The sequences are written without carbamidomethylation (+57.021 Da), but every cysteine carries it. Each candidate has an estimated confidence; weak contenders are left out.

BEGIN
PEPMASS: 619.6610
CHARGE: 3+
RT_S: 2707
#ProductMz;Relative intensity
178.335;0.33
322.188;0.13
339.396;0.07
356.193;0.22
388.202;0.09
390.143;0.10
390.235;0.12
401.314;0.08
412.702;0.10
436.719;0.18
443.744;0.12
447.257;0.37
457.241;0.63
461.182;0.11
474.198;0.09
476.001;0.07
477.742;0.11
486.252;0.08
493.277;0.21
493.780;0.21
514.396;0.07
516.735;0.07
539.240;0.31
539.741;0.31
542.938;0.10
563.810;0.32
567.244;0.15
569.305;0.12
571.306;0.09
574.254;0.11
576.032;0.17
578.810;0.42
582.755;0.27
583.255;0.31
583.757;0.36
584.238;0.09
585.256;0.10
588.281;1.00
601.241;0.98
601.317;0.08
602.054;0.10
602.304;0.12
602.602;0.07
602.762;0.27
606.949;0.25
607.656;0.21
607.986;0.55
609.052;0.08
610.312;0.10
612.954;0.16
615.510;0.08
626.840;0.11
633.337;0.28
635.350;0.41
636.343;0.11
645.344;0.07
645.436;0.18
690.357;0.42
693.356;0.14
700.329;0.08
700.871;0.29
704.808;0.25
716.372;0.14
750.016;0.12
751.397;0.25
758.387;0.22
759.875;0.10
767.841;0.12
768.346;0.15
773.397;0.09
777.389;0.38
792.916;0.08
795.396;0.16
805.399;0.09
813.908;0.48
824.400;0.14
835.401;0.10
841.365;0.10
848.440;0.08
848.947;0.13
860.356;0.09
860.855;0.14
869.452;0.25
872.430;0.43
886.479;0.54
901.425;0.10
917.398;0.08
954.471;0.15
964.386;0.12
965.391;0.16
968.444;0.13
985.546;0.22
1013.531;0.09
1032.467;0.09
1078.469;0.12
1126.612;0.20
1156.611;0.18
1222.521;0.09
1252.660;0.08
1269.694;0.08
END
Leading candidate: VLNNQFGIVNGLMTTVH, probability 0.99
Monoisotopic mass: 1855.9615 Da
Explained intensity: 27%
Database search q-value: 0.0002
Source protein: Glyceraldehyde-3-phosphate dehydrogenase 2 (gapA2, P64180)
Protein positions: 164-180
Precursor neutral mass: 1855.961 Da
Order not shown by the fragments: V1-Q5, T15-H17
Fragment annotation: y3 = 356.193; y4 = 457.241; y5 = 588.281; y7 = 758.387; y8 = 872.430; y8++ = 436.719; y9++ = 486.252; y11++ = 571.306; b5 = 569.305; b6 = 716.372; b7 = 773.397; b8 = 886.479; b9 = 985.546; b11 = 1156.611; b12 = 1269.694; y9-NH3 = 954.471; y9-NH3++ = 477.742; y15-H2O++ = 813.908; b8-NH3 = 869.452; b12-NH3 = 1252.660

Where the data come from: Sample organism: Staphylococcus aureus. Sample details: strain: USA300 JE2; material: cells; medium: tryptic soy agar with 100 mM MgCl2; time: 24 h growth; extract: streptavidin enrichment of probe-labelled proteins. The sample was digested using trypsin. Precursors were fragmented using CID; instrument: LTQ Orbitrap.